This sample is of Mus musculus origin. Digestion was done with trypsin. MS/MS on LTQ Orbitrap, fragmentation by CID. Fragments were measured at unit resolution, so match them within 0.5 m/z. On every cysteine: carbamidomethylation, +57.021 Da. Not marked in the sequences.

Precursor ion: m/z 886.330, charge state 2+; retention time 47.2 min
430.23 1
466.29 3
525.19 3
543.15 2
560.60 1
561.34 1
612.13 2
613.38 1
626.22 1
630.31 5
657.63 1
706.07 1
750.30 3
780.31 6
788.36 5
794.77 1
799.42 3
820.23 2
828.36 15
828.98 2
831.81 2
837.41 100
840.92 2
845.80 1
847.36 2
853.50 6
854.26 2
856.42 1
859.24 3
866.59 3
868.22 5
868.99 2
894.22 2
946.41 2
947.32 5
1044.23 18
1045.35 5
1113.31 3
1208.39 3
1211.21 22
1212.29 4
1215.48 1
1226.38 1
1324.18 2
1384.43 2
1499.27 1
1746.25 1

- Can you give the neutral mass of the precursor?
  1770.645 Da. Working: subtract the proton mass 1.00728 from the m/z, then multiply by 2.

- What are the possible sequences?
  SSWSLS[Phospho]PS[Phospho]PGCSGFR
Probability: 99%
Runners-up: none

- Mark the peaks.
  466.29 y_4+ | 626.22 y_5+ | 630.31 b_6-H3PO4+ | 750.30 y_13-H3PO4++ | 780.31 y_7+ | 799.42 y_13++ | 837.41 precursor-H3PO4++ | 894.22 b_8-H3PO4+ | 946.41 y_9-H3PO4+ | 947.32 y_8+ | 1044.23 y_9+ | 1045.35 y_9+ isotope | 1113.31 y_10-H3PO4+ | 1208.39 b_11-H3PO4+ | 1211.21 y_10+ | 1212.29 y_10+ isotope | 1226.38 y_11-H3PO4+

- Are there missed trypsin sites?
  None were missed.